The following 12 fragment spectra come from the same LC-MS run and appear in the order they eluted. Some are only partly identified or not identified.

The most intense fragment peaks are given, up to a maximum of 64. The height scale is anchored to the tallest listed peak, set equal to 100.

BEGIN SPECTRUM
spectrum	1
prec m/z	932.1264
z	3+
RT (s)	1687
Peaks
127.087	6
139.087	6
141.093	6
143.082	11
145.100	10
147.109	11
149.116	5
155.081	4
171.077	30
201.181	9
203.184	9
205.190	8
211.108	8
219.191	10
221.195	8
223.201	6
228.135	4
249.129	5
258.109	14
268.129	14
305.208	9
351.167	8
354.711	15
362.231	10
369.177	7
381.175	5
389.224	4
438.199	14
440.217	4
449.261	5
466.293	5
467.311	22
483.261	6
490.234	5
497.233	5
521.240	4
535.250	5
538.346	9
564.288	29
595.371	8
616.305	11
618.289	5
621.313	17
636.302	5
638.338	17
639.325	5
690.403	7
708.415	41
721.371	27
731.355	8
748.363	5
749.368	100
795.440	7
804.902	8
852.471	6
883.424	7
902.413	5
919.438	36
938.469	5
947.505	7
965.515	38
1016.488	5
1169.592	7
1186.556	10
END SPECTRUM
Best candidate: unassigned

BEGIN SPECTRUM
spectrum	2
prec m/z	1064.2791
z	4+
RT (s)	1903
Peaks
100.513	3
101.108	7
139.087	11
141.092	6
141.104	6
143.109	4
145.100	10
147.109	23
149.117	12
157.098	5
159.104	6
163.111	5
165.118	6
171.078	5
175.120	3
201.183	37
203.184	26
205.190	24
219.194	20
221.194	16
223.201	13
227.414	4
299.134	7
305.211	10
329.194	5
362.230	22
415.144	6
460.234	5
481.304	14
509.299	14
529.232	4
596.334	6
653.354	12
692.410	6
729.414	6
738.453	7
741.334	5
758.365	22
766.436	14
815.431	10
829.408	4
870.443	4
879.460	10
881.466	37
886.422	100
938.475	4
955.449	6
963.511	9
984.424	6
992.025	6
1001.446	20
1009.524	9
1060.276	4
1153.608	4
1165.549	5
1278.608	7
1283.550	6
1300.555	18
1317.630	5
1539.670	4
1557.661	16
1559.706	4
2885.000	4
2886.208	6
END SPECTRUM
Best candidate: (+304.21)-GFSGLDGAK(+304.21)GDAGP(+15.99)AGPK(+304.21)GEP(+15.99)GSP(+15.99)GENGAP(+15.99)GQMGPR
Confidence: 30%
Other possibilities: another sequence or form (70%)
Marked peaks:
internal GP(+15.99): 171.08
y1: 175.12
internal P(+15.99)GQ: 299.13
tag ion: 305.21
y3: 329.19
b1: 362.23
y4: 460.23
a2: 481.30
b2: 509.30
b3: 596.33
b4: 653.35
y7-NH3: 741.33
y7: 758.37
b5: 766.44
y8: 829.41
b6: 881.47
y9: 886.42
b7: 938.48
b15 2+: 963.51
b16 2+: 992.03
b8: 1009.52
y16-NH3: 1539.67

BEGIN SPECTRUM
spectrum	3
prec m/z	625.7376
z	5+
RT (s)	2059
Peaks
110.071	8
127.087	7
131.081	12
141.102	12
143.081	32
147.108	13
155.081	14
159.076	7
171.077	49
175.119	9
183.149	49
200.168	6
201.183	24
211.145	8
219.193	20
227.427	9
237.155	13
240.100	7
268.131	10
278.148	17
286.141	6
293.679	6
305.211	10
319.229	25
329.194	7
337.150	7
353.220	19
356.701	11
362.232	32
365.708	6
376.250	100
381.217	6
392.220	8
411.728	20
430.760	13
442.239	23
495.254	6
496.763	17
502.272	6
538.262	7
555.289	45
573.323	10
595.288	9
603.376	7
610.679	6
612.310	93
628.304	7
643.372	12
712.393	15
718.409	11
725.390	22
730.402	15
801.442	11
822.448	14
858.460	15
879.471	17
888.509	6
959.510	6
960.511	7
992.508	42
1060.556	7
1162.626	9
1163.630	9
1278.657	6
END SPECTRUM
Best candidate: (+304.21)-GP(+15.99)P(+15.99)GSAGTP(+15.99)GK(+304.21)DGLNGLP(+15.99)GPIGP(+15.99)P(+15.99)GPR
Confidence: 30%
Other possibilities: another sequence or form (70%)
Marked peaks:
y1: 175.12
internal P(+15.99)GP: 268.13
y5 2+: 278.15
internal DGL: 286.14
tag ion: 305.21
y3: 329.19
b1: 362.23
y8 2+: 411.73
y4: 442.24
y10 2+: 496.76
y5-NH3: 538.26
y5: 555.29
y6-NH3: 595.29
internal P(+15.99)GK(+304.21): 603.38
y6: 612.31
internal P(+15.99)GK(+304.21)D: 718.41
y7: 725.39
y8: 822.45
y9: 879.47
internal P(+15.99)GK(+304.21)DGL: 888.51
y10: 992.51
y12: 1162.63
y12 isotope: 1163.63

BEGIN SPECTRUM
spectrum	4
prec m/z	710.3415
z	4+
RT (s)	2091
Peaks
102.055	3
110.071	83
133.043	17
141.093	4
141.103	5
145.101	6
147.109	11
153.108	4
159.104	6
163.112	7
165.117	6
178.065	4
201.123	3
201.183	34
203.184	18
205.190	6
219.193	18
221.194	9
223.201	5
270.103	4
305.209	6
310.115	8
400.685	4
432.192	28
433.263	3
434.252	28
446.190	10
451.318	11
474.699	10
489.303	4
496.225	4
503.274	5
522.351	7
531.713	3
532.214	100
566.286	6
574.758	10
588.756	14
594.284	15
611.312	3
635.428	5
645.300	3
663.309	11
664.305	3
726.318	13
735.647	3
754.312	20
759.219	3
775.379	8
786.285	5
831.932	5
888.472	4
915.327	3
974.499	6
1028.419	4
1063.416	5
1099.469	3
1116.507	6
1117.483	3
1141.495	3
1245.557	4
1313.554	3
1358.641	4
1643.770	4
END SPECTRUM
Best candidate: (+304.21)-EC(+57.02)C(+57.02)HGDLLEC(+57.02)AD(-18.01)DRADLAK(+304.21)
Confidence: 35%
Other possibilities: (+304.21)-EC(+57.02)C(+57.02)HGDLLEC(+57.02)ADD(-18.01)RADLAK(+304.21) (35%); (+304.21)-EC(+57.02)C(+57.02)HGDLLE(-18.01)C(+57.02)ADDRADLAK(+304.21) (15%); (+304.21)-EC(+57.02)C(+57.02)HGDLLEC(+57.02)ADDRAD(-18.01)LAK(+304.21) (5%)
Localization is not certain.
Marked peaks under the best match:
imm(E): 102.06
imm(H): 110.07
imm(C(cam)): 133.04
tag ion: 305.21
internal HGD: 310.12
b1: 434.25
b4 2+: 446.19
y1: 451.32
b5 2+: 474.70
y6 2+: 489.30
y2: 522.35
b6 2+: 532.21
a2: 566.29
b7 2+: 588.76
b2: 594.28
y3: 635.43
b8 2+: 645.30
a3: 726.32
b3: 754.31
y11 2+: 775.38
y12 2+: 831.93
y13 2+: 888.47
y15 2+: 974.50
b6: 1063.42

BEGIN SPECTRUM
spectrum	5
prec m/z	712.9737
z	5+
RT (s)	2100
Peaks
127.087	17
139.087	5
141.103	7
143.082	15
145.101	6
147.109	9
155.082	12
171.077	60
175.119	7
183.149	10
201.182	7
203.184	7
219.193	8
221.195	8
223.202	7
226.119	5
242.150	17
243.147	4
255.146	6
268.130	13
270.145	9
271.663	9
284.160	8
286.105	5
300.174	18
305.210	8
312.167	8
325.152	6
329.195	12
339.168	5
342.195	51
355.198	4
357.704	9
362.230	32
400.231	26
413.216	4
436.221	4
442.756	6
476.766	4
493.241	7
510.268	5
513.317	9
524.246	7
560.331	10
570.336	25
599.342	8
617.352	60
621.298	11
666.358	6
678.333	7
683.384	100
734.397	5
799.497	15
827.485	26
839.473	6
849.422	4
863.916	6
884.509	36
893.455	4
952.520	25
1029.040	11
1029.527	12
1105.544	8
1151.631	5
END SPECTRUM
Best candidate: (+304.21)-GPTGPIGPP(+15.99)GP(+15.99)AGQP(+15.99)GDK(+304.21)GEGGAP(+15.99)GVP(+15.99)GIAGPR
Confidence: 30%
Other possibilities: (+304.21)-GPTGPIGP(+15.99)P(+15.99)GPAGQP(+15.99)GDK(+304.21)GEGGAP(+15.99)GVP(+15.99)GIAGPR (5%); another sequence or form (65%)
Localization is not certain.
Marked peaks under the best match:
internal GP-CO: 127.09
internal P(+15.99)G-CO: 143.08
internal GP: 155.08
internal P(+15.99)G: 171.08
y1: 175.12
internal AGP: 226.12
internal GIA: 242.15
y2-NH3: 255.15
internal GPP(+15.99): 268.13
internal P(+15.99)GV: 270.15
internal P(+15.99)GI: 284.16
internal P(+15.99)GD: 286.11
tag ion: 305.21
y3-NH3: 312.17
internal GPP(+15.99)G: 325.15
y3: 329.20
y7 2+: 342.20
internal P(+15.99)GIA: 355.20
b1: 362.23
y4: 400.23
y10 2+: 476.77
y5: 513.32
b3: 560.33
y6: 570.34
b4-H2O: 599.34
b4: 617.35
y7-NH3: 666.36
y7: 683.38
internal DK(+304.21)GE: 734.40
a6: 799.50
b6: 827.49
y9: 839.47
b7: 884.51
y10: 952.52
b10: 1151.63

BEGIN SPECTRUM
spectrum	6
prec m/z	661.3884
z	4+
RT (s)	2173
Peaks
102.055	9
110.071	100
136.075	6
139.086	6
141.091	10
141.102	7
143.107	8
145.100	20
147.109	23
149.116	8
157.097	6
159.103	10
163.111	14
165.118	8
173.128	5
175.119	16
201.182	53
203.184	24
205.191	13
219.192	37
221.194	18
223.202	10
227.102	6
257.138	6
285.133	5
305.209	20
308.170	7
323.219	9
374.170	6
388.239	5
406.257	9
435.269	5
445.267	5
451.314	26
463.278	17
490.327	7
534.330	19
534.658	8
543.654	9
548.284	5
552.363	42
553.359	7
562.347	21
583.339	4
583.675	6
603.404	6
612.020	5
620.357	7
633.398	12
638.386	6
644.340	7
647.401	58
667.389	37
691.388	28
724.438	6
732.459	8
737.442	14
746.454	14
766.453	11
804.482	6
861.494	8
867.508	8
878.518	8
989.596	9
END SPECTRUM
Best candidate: (+304.21)-TGVELGK(+304.21)PTHFTVN(+0.98)TK(+304.21)
Confidence: 99%
Marked peaks:
imm(E): 102.06
imm(H): 110.07
internal GV: 157.10
internal HF-CO: 257.14
internal HF: 285.13
tag ion: 305.21
b1: 406.26
b2-H2O: 445.27
y1: 451.31
b2: 463.28
internal GK(+304.21): 490.33
b10 3+: 543.65
y2: 552.36
b3: 562.35
b7-H2O 2+: 638.39
b7 2+: 647.40
y3: 667.39
b4: 691.39
b9-H2O 2+: 737.44
b9 2+: 746.45
y4: 766.45
b5: 804.48
b6: 861.49
y5: 867.51

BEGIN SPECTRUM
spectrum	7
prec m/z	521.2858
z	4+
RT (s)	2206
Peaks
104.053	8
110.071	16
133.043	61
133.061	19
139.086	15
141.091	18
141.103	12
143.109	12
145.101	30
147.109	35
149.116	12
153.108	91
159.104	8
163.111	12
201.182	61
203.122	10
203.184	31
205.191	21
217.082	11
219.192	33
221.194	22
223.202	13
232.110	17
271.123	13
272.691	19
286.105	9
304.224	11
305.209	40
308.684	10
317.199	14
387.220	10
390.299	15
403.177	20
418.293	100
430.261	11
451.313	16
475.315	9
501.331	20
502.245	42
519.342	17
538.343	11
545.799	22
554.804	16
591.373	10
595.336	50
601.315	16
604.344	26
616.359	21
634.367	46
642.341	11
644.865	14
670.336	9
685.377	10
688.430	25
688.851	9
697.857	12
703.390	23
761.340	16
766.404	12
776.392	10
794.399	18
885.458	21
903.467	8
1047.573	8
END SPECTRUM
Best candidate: no peptide assigned

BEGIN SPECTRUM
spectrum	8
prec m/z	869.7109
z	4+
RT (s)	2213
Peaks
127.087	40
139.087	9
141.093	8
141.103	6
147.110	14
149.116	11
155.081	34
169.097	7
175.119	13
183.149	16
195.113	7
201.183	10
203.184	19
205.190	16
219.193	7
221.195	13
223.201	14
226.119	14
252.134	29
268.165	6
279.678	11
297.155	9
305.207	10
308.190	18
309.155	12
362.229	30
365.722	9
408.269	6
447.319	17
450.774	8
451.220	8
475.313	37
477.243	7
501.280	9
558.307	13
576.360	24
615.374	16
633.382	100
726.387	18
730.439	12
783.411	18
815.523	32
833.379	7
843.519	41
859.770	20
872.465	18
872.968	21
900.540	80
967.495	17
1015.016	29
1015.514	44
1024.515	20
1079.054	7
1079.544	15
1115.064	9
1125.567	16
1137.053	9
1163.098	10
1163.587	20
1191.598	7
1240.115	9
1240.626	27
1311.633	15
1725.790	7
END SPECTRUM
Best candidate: (+304.21)-GLTGPIGPPGPAGAP(+15.99)GDK(+304.21)GETGPSGPAGPTGAR
Confidence: 70%
Other possibilities: another sequence or form (30%)
Marked peaks:
internal GP-CO: 127.09
internal PA-CO: 141.10
internal GP: 155.08
internal PA: 169.10
y1: 175.12
internal PP: 195.11
internal GPA: 226.12
internal GPP: 252.13
internal GPI: 268.17
internal PAGA: 297.16
internal GPPG: 309.16
b1: 362.23
a2: 447.32
b2: 475.31
internal PPGPAG: 477.24
y5: 501.28
y6: 558.31
b3: 576.36
b4-H2O: 615.37
b4: 633.38
y8: 726.39
b5: 730.44
y9: 783.41
a6: 815.52
b6: 843.52
y16 2+: 872.47
y16 2+ isotope: 872.97
b7: 900.54
y11: 967.50
y19 2+: 1015.02
y19 2+ isotope: 1015.51
y12: 1024.52
y21 2+: 1079.05
y13: 1125.57
y23 2+: 1163.10
y24 2+: 1191.60
y25 2+: 1240.12
y15: 1311.63

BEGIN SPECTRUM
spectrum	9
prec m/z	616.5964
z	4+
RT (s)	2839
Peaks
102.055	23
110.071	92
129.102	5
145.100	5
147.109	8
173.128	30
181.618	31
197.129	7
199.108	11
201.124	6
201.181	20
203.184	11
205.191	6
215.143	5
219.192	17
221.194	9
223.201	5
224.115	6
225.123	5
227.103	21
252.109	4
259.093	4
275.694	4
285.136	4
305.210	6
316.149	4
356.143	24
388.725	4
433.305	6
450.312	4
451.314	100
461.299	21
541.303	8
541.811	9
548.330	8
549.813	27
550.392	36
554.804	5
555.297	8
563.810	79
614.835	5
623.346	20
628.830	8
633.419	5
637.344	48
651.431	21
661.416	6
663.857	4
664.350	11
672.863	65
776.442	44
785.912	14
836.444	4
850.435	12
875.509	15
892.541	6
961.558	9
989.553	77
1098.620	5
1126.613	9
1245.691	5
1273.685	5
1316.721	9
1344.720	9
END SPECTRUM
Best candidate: no confident match

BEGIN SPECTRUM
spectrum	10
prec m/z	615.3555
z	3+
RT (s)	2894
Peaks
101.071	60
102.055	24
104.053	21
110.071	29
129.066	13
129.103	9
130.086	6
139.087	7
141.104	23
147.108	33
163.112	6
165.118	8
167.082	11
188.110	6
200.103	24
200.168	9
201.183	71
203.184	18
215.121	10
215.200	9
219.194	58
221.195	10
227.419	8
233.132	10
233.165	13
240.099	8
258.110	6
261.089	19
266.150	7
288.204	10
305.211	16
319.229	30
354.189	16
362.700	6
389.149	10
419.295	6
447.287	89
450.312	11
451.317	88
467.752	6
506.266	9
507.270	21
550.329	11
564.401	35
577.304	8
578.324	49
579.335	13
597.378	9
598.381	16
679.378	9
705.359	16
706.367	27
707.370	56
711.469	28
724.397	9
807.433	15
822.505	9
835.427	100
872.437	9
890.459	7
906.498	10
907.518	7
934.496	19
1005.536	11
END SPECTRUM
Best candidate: unidentified

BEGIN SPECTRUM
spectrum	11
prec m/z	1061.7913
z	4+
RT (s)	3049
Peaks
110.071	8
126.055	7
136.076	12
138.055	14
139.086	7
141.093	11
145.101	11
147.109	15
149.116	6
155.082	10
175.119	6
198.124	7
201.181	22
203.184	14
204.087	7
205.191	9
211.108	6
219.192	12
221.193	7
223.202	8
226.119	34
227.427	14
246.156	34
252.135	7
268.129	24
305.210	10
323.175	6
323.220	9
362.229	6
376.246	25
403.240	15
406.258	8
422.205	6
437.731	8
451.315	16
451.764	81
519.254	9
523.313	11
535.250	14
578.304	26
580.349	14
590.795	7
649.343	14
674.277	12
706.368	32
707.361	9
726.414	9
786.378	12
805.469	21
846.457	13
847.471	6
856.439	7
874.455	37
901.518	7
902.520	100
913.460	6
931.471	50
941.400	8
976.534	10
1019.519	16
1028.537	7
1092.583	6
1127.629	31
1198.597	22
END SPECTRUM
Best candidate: (+304.21)-TGDAGPAGPP(+15.99)GPP(+15.99)GPP(+15.99)GPPGPPSGGYDLSFLPQPPQEK(+304.21)
Confidence: 15%
Other possibilities: (+304.21)-TGDAGPAGPP(+15.99)GPP(+15.99)GPPGPP(+15.99)GPPSGGYDLSFLPQPPQEK(+304.21) (15%); another sequence or form (70%)
Localization is not certain.
Marked peaks under the best match:
imm(Y): 136.08
internal GP: 155.08
internal PQ-CO: 198.12
internal PP(+15.99): 211.11
internal PQ: 226.12
internal GPP: 252.14
internal GPP(+15.99): 268.13
tag ion: 305.21
y4 2+: 403.24
b1: 406.26
y1: 451.32
y5 2+: 451.76
internal PP(+15.99)GPPG: 519.25
internal PP(+15.99)GPP(+15.99)G: 535.25
b3: 578.30
b4: 649.34
b5: 706.37
y4: 805.47
a7: 846.46
b7-H2O: 856.44
b7: 874.46
y5: 902.52
b8-H2O: 913.46
b8: 931.47
b9: 1028.54
y7: 1127.63
b11: 1198.60

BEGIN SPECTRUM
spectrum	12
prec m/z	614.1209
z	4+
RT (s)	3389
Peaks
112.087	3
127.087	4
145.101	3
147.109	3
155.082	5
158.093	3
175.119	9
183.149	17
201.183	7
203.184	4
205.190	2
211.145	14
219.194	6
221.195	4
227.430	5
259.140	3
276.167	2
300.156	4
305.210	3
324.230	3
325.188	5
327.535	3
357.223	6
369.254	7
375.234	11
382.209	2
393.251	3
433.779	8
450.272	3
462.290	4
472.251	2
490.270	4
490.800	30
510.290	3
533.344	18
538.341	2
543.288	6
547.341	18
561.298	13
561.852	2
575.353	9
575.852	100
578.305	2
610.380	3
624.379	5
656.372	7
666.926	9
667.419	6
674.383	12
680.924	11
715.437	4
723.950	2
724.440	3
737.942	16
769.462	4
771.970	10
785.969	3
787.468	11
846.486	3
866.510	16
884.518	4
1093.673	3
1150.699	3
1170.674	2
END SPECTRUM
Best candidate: unidentified

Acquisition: This sample is of Capra hircus origin. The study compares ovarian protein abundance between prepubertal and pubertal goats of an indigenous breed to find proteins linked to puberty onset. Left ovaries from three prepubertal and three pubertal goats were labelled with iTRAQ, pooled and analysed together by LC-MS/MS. Experimental condition: strain: Anhui white goat; material: ovary; itraq mix: prepubertal and pubertal ovaries. The digest was prepared with trypsin. Instrument of acquisition: Q Exactive HF.